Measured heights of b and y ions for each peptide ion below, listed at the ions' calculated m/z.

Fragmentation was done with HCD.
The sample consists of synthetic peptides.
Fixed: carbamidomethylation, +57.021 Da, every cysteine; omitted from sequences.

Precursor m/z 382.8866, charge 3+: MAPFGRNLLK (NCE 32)
147.113	80	y1+
203.085	42	b2+
260.197	23	y2+
350.727	14	y6++
373.281	2	y3+
424.261	53	y7++
472.787	91	y8++
487.324	3	y4+
508.306	16	y9++
643.425	2	y5+
700.446	63	y6+
847.515	100	y7+
944.568	7	y8+

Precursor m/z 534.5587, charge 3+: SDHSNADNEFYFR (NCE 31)
175.119	19	y1+
243.129	4	y3++
306.622	2	b6++
316.663	3	y4++
322.187	33	y2+
340.125	8	b3+
364.136	5	b7++
421.157	4	b8++
427.157	7	b4+
485.251	100	y3+
485.678	4	b9++
541.200	10	b5+
612.237	20	b6+
632.319	75	y4+
727.264	19	b7+
761.362	16	y5+
841.307	14	b8+
875.405	10	y6+
970.350	13	b9+
990.432	2	y7+
1117.418	2	b10+

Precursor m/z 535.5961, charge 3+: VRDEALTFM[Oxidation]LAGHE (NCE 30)
148.060	39	y1+
256.177	2	b2+
263.635	2	y5++
285.119	34	y2+
337.152	13	y6++
342.141	51	y3+
371.204	4	b3+
393.211	24	b7++
410.687	25	y7++
413.178	78	y4+
461.210	5	y8++
466.745	5	b8++
500.246	17	b4+
526.262	100	y5+
540.263	7	b9++
571.283	83	b5+
673.297	86	y6+
675.306	4	y12++
684.367	98	b6+
785.415	64	b7+
820.366	35	y7+
921.413	14	y8+
932.484	31	b8+
1079.519	11	b9+

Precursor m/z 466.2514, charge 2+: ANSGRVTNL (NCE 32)
132.102	28	y1+
186.087	24	b2+
246.145	7	y2+
273.119	3	b3+
330.195	8	y6++
400.704	3	b8++
486.242	6	b5+
585.310	3	b6+
659.383	28	y6+
686.358	10	b7+
746.416	100	y7+
800.401	19	b8+
860.458	9	y8+

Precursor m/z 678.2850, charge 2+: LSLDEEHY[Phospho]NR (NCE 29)
175.119	16	y1+
201.123	25	b2+
289.162	5	y2+
429.234	6	b4+
464.171	13	y6++
521.685	31	y7++
532.192	21	y3+
578.227	81	y8++
621.743	100	y9++
798.293	7	y5+
927.336	20	y6+
1042.363	39	y7+
1155.447	19	y8+
1242.479	8	y9+

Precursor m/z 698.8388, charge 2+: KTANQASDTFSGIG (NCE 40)
189.123	74	y2+
230.150	36	b2+
459.220	30	b9++
543.289	51	b5+
614.326	66	b6+
701.358	26	b7+
816.385	100	b8+
917.432	72	b9+
1208.554	21	b12+

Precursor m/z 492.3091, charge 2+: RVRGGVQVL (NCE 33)
132.102	24	y1+
231.170	24	y2+
256.177	2	b2+
263.664	3	b5++
313.198	14	b6++
359.229	2	y3+
377.228	100	b7++
412.278	6	b3+
426.762	41	b8++
469.299	4	b4+
625.389	13	b6+
728.441	4	y7+
753.448	12	b7+
827.510	8	y8+

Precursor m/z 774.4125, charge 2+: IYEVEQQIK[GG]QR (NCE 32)
175.119	14	y1+
277.155	55	b2+
303.178	17	y2+
406.197	51	b3+
505.266	6	b4+
545.315	46	y3+
634.308	5	b5+
658.399	35	y4+
717.870	6	y10++
786.458	41	y5+
890.425	8	b7+
914.517	64	y6+
1043.559	100	y7+
1142.628	51	y8+
1271.670	59	y9+
1434.734	5	y10+

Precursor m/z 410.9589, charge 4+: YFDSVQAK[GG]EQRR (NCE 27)
175.119	6	y1+
230.143	5	y3++
294.664	2	y4++
311.139	9	b2+
376.879	2	y8+++
415.733	10	y5++
426.166	10	b3+
451.252	76	y6++
459.279	3	y3+
493.255	3	y11+++
513.198	17	b4+
515.281	100	y7++
564.815	15	y8++
608.331	37	y9++
612.266	2	b5+
665.845	27	y10++

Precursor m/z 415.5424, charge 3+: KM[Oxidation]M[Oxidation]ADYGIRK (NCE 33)
147.113	13	y1+
208.653	2	y3++
212.090	6	b3++
237.163	10	y4++
276.138	6	b2+
303.214	9	y2+
305.122	2	b5++
318.695	33	y5++
376.208	3	y6++
411.727	3	y7++
416.298	14	y3+
423.173	11	b3+
473.319	100	y4+
485.245	3	y8++
494.210	7	b4+
609.237	19	b5+
636.383	32	y5+
751.410	13	y6+
822.447	9	y7+

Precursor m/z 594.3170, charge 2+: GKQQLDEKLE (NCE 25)
148.060	9	y1+
186.124	32	b2+
261.145	30	y2+
314.182	14	b3+
389.239	13	y3+
442.241	9	b4+
464.248	11	b8++
501.759	11	y8++
518.282	25	y4+
520.790	100	b9++
555.325	15	b5+
565.806	7	y9++
633.309	21	y5+
670.352	27	b6+
746.393	17	y6+
799.394	13	b7+
874.452	17	y7+
927.489	26	b8+
1002.510	20	y8+
1040.573	4	b9+

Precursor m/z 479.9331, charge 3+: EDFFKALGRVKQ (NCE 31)
147.076	67	y1+
245.077	42	b2+
275.171	8	y2+
294.185	8	y5++
350.727	12	y6++
386.245	42	y7++
392.145	12	b3+
450.293	100	y8++
523.827	62	y9++
587.362	71	y5+
597.361	62	y10++
646.362	62	b11++
654.875	38	y11++
700.446	33	y6+
771.484	67	y7+
899.578	12	y8+